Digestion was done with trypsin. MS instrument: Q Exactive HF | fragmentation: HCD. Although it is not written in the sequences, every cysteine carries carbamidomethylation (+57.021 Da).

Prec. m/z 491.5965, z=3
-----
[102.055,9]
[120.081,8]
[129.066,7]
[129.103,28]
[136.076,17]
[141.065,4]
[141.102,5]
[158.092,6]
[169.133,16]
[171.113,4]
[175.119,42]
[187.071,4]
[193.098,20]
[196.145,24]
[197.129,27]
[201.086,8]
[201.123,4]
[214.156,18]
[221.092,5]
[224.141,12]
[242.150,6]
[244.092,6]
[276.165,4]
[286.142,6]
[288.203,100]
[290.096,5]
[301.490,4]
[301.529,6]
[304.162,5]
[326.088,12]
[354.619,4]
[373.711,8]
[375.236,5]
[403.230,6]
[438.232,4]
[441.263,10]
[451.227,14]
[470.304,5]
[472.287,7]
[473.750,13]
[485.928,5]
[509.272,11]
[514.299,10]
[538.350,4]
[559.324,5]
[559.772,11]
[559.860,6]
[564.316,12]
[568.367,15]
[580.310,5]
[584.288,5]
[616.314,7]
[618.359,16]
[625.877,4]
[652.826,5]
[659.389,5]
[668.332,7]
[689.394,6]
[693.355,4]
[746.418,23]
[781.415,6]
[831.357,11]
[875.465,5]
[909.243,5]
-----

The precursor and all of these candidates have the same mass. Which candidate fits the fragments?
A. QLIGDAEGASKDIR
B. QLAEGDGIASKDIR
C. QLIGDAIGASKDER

Option A.

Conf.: very strong, 99%
Matched peaks: 175.119 = y1, 288.203 = y2, 403.230 = y3, 618.359 = y5, 689.394 = y6, 746.418 = y7, 373.711 = y7^2, 875.465 = y8, 438.232 = y8^2, 473.750 = y9^2, 559.772 = y11^2, 616.314 = y12^2, 242.150 = b2, 158.092 = y1-NH3, 514.299 = y4-NH3, 224.141 = b2-H2O, 509.272 = b5-H2O, 580.310 = b6-H2O, 584.288 = b12-H2O^2, 214.156 = a2, 485.928 = prec-NH3^3, 129.066 = int(GA), 171.113 = int(IG), 187.071 = int(DA), 201.086 = int(AE), 244.092 = int(GDA), 286.142 = int(IGD), 102.055 = imm E